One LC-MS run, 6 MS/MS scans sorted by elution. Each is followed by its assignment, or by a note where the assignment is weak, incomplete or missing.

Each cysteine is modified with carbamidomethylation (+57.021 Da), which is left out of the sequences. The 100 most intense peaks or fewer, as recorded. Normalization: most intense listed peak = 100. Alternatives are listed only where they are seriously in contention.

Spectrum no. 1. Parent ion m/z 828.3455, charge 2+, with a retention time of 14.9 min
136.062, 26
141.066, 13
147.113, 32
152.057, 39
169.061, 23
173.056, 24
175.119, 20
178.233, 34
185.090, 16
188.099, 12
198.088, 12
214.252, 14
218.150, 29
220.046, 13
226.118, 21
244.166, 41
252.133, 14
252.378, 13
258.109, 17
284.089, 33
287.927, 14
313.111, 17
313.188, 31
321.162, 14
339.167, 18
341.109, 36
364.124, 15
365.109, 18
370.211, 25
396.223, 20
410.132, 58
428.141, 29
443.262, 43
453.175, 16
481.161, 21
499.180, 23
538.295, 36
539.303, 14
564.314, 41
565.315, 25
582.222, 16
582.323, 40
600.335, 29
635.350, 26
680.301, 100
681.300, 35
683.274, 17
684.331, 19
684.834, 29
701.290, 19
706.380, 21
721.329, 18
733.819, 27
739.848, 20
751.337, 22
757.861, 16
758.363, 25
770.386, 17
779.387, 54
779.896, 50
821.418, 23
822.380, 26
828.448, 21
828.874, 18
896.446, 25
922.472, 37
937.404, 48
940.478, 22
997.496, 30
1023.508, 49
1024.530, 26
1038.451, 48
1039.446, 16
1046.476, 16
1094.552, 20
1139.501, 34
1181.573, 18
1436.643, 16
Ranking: {"EGDGSATTDAAPATS[Phospho]PK": "98%"}
Modifications: phosphorylation on S15
Molecular formula: C63H103N18O32P
Organism: Mus musculus
Observed mass: 1654.676 Da
Fragment annotation: 680.30 = y6 | 937.40 = y9 | 1038.45 = y10 | 244.17 = y2 | 582.32 = y6-H3PO4 | 341.11 = b4-H2O | 681.30 = y6 iso1 | 1139.50 = y11 | 284.09 = b3-H2O | 147.11 = y1 | 313.19 = y3-H3PO4 | 428.14 = b5-H2O | 822.38 = y8 | 499.18 = b6-H2O | 169.06 = b2-H2O | 940.48 = y10-H3PO4 | 751.34 = y7 | 258.11 = int(DAA) | 1039.45 = y10 iso1

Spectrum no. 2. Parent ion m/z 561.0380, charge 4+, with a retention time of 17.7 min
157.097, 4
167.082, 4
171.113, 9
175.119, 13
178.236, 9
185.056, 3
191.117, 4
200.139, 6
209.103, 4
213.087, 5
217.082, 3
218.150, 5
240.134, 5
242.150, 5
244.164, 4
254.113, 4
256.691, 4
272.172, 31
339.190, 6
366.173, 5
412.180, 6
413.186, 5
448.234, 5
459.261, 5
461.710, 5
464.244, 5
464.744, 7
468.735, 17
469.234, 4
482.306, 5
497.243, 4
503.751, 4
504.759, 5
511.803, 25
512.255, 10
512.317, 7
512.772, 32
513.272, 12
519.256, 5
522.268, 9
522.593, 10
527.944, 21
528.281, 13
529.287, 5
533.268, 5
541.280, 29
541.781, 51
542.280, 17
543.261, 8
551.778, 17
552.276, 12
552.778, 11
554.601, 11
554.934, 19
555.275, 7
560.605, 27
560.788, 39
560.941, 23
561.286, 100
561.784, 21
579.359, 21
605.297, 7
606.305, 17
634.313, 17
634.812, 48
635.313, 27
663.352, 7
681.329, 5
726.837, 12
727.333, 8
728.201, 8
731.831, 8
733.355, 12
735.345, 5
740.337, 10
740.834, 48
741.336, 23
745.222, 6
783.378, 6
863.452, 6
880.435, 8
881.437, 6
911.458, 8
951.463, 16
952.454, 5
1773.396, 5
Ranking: {"HAAPAPSAKSS[Phospho]PSKHQPPPIR": "30%", "HAAPAPS[Phospho]AKSSPSKHQPPPIR": "20%", "HAAPAPSAKSSPS[Phospho]KHQPPPIR": "20%", "HAAPAPSAKS[Phospho]SPSKHQPPPIR": "15%"}
The site of the modification is ambiguous.
Organism: Mus musculus
Observed mass: 2240.123 Da
Fragment annotation for the leading candidate: 579.36 = y5 | 554.93 = b16 3+ | 175.12 = y1 | 880.44 = b17 2+ | 448.23 = b5 | 482.31 = y4 | 209.10 = b2

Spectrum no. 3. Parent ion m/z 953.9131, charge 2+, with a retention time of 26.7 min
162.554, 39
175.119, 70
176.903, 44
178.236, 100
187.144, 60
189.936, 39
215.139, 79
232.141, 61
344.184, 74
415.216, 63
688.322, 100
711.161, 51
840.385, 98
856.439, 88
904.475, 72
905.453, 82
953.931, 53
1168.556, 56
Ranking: {"TLEAKS[Phospho]IQTS[Phospho]PTEEGR": "65%", "TLEAKSIQT[Phospho]S[Phospho]PTEEGR": "15%", "TLEAKS[Phospho]IQT[Phospho]SPTEEGR": "10%"}
The site of the modification is ambiguous.
Organism: Mus musculus
Observed mass: 1905.812 Da
Fragment annotation for the leading candidate: 688.32 = y6 | 215.14 = b2 | 344.18 = b3 | 175.12 = y1 | 415.22 = b4 | 232.14 = y2 | 187.14 = a2

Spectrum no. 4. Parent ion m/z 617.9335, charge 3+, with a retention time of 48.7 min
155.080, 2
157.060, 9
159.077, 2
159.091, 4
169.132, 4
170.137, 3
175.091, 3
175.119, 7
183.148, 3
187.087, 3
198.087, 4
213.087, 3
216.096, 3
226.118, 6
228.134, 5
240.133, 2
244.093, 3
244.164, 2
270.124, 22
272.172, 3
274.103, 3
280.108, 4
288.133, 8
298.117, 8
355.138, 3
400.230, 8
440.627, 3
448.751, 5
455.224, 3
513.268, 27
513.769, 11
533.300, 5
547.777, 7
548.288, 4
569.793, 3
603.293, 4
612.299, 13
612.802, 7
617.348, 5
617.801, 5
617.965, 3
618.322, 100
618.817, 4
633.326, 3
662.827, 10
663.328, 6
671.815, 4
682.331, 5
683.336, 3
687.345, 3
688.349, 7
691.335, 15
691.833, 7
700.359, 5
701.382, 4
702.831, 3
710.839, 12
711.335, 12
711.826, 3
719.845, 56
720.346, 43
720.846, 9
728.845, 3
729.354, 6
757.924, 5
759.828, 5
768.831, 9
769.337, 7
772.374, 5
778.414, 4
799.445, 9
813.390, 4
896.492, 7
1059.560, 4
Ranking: {"EWGGTES[Phospho]PRGWEAGPR": "99%"}
Modifications: phosphorylation on S7
Molecular formula: C77H111N24O28P
Organism: Mus musculus
Observed mass: 1850.779 Da
Fragment annotation: 719.85 = y14-H3PO4 2+ | 720.35 = y14-H3PO4 2+ iso1 | 513.27 = y9 2+ | 691.34 = y13-H3PO4 2+ | 612.30 = y11-H3PO4 2+ | 513.77 = y9 2+ iso1 | 662.83 = y12-H3PO4 2+ | 720.85 = y14-H3PO4 2+ iso2 | 768.83 = y14 2+ | 400.23 = y4 | 298.12 = b2-H2O | 288.13 = a2 | 175.12 = y1 | 769.34 = y14 2+ iso1 | 612.80 = y11-H3PO4 2+ iso1 | 691.83 = y13-H3PO4 2+ iso1 | 547.78 = y10-H3PO4 2+ | 663.33 = y12-H3PO4 2+ iso1 | 226.12 = int(AGP) | 772.37 = y7 | 759.83 = y14-H2O 2+ | 198.09 = int(GGT-H2O) | 159.09 = immonium W | 355.14 = b3-H2O | 216.10 = int(GGT) | 272.17 = y2 | 159.08 = int(GT) | 155.08 = int(GP)

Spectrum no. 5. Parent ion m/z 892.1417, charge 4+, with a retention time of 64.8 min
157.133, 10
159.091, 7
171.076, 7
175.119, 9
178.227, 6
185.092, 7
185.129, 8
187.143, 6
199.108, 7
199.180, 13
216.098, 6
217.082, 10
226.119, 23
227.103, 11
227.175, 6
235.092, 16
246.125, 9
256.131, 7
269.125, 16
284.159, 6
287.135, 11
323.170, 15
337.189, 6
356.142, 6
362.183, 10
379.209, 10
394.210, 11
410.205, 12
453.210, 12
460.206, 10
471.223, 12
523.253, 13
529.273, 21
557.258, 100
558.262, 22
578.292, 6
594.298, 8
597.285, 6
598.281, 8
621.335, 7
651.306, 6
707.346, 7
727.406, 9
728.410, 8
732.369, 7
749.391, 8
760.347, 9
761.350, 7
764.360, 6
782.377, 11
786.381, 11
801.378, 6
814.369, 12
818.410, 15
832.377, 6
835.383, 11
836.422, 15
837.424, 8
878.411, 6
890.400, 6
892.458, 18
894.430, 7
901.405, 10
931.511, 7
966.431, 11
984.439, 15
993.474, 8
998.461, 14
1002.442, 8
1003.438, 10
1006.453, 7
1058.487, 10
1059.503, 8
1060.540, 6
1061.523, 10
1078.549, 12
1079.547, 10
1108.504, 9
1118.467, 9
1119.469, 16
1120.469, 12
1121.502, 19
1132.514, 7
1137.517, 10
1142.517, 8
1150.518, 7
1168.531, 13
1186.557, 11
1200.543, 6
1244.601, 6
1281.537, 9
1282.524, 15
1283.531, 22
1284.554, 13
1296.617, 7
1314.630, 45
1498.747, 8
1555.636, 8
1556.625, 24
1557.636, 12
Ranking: {"QLHIEGASLELSDDDTESKTS[Phospho]DVNDTQPPQSE": "20%", "QLHIEGASLELS[Phospho]DDDTESKTSDVNDTQPPQSE": "15%", "QLHIEGASLELSDDDTESKTSDVNDT[Phospho]QPPQSE": "15%", "QLHIEGASLELSDDDTES[Phospho]KTSDVNDTQPPQSE": "15%", "anything else": "35%"}
The site of the modification is ambiguous.
Observed mass: 3564.538 Da
Fragment annotation for the leading candidate: 557.26 = y5 | 558.26 = y5 iso1 | 235.09 = y2 | 323.17 = int(QPP) | 836.42 = b8 | 818.41 = b8-H2O | 1078.55 = b10 | 410.21 = b8-NH3 2+ | 460.21 = y4 | 1079.55 = b10 iso1 | 217.08 = y2-H2O | 1061.52 = b10-NH3 | 901.41 = y8 | 362.18 = b3-NH3 | 379.21 = b3 | 837.42 = b8 iso1 | 749.39 = b7 | 931.51 = b9-H2O | 621.34 = b5 | 732.37 = b7-NH3 | 1060.54 = b10-H2O | 764.36 = y14-H3PO4 2+ | 216.10 = int(GAS)

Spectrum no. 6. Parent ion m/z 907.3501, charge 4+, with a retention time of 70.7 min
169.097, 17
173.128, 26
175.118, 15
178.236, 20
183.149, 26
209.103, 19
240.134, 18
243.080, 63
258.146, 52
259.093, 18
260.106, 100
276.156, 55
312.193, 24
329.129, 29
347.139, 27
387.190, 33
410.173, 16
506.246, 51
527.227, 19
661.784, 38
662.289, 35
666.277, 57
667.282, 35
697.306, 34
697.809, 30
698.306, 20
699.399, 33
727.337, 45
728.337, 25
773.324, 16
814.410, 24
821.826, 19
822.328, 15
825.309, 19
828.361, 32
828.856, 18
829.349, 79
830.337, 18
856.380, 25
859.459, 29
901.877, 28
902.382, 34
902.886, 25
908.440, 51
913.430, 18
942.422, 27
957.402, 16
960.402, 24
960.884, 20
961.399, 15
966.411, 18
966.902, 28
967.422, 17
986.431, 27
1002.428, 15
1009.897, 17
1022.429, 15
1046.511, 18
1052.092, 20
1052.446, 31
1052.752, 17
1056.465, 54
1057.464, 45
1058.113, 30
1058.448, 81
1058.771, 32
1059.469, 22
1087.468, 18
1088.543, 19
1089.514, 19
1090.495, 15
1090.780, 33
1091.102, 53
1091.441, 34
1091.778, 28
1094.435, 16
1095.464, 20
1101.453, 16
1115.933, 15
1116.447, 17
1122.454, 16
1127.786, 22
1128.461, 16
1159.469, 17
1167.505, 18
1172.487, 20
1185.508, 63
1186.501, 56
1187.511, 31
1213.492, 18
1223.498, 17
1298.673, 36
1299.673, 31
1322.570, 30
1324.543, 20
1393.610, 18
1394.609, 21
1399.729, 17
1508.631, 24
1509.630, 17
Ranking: {"MQSIARDS[Phospho]DEGS[Phospho]EEEFFDAHENLYCTEEK": "90%", "MQS[Phospho]IARDSDEGS[Phospho]EEEFFDAHENLYCTEEK": "5%"}
The site of the modification is ambiguous.
Modifications: phosphorylation on S8 and phosphorylation on S12
Molecular formula: C144H214N38O64P2S2
Organism: Mus musculus
Observed mass: 3625.371 Da
Fragment annotation for the leading candidate: 260.11 = b2 | 829.35 = y6 | 1185.51 = y9 | 243.08 = b2-NH3 | 666.28 = y5 | 1186.50 = y9 iso1 | 276.16 = y2 | 1056.47 = y8 | 258.15 = y2-H2O | 506.25 = y4 | 1057.46 = y8 iso1 | 661.78 = y10 2+ | 667.28 = y5 iso1 | 662.29 = y10 2+ iso1 | 697.31 = y11 2+ | 902.38 = y14 2+ iso1 | 387.19 = y3-H2O | 828.36 = y13 2+ | 1187.51 = y9 iso2 | 697.81 = y11 2+ iso1 | 1322.57 = y10 | 329.13 = b3-H2O | 901.88 = y14 2+ | 986.43 = b9-H3PO4 | 942.42 = y7 | 347.14 = b3 | 902.89 = y14 2+ iso2 | 1508.63 = y12 | 1394.61 = y11 iso1 | 1172.49 = b11-H3PO4 | 698.31 = y11 2+ iso2 | 1095.46 = y17 2+ | 209.10 = int(AH) | 1167.51 = y9-H2O | 966.41 = y15 2+ | 828.86 = y13 2+ iso1 | 259.09 = int(EE) | 1393.61 = y11 | 1509.63 = y12 iso1 | 957.40 = y15-H2O 2+ | 410.17 = int(FFD) | 1022.43 = y16-NH3 2+

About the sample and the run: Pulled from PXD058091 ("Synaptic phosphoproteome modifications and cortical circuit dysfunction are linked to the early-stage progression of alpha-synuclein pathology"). Taxonomy: Mus musculus. Cortex homogenized in ammonium bicarbonate with inhibitors, acetone precipitated, reduced/alkylated (iodoethanol), barocycler trypsin digestion, C18 desalting, PolyMAC phosphopeptide enrichment; nanoLC C18 160-min gradient, Orbitrap Fusion Lumos DDA HCD. Experimental condition: strain: C57; material: sensorimotor cortex homogenate; treatment: monomeric alpha-synuclein (control); time: 3 months post-injection; extract: phosphopeptide enrichment (PolyMAC). enzyme=trypsin. Instrument used: Orbitrap Fusion Lumos. Fragmentation used: HCD.